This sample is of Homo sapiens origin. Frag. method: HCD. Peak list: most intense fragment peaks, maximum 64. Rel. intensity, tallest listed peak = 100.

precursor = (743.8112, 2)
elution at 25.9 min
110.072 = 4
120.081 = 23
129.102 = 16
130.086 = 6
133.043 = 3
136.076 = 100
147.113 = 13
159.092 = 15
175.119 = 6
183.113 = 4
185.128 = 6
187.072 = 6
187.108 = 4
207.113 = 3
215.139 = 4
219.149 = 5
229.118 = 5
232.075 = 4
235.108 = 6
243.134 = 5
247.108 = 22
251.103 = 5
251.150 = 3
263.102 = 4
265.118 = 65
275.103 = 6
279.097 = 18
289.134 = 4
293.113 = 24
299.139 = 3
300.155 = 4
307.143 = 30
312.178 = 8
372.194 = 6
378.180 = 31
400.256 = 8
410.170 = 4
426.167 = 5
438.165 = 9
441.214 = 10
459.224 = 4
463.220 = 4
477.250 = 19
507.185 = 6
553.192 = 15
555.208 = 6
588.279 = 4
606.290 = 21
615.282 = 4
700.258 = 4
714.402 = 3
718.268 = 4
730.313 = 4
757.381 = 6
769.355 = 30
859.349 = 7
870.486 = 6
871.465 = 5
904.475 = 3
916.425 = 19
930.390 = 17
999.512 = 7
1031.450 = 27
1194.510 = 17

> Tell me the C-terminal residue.
The residue is lysine (K).

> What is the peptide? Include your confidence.
EYYDFYEVAC(+57.02)K
Probability correct: 0.99
Other contenders: none close

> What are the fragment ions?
[(120.081, "Imm-F"), (129.102, "y1-H2O"), (130.086, "y1-NH3"), (133.043, "Imm-C(cam)"), (136.076, "Imm-Y"), (147.113, "y1"), (229.118, "internal EV"), (232.075, "internal AC(+57.02)"), (235.108, "internal DF-CO"), (251.103, "internal YD-CO"), (263.102, "internal DF"), (265.118, "a2"), (275.103, "b2-H2O"), (279.097, "internal YD"), (289.134, "y2-H2O"), (293.113, "b2"), (300.155, "internal EVA"), (307.143, "y2"), (378.180, "y3"), (426.167, "internal YDF"), (438.165, "b3-H2O"), (463.220, "internal YEVA"), (477.250, "y4"), (553.192, "b4-H2O"), (555.208, "internal DFYE"), (588.279, "y5-H2O"), (606.290, "y5"), (700.258, "b5-H2O"), (718.268, "b5"), (769.355, "y6"), (916.425, "y7"), (1031.450, "y8"), (1194.510, "y9")]

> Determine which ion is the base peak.
You are looking at Imm-Y at m/z 136.076, which corresponds to the immonium ion of tyrosine.

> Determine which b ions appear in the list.
b2 and b5.

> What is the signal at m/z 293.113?
m/z 293.113 = b2; the first 2 residues (EY), charge 1+.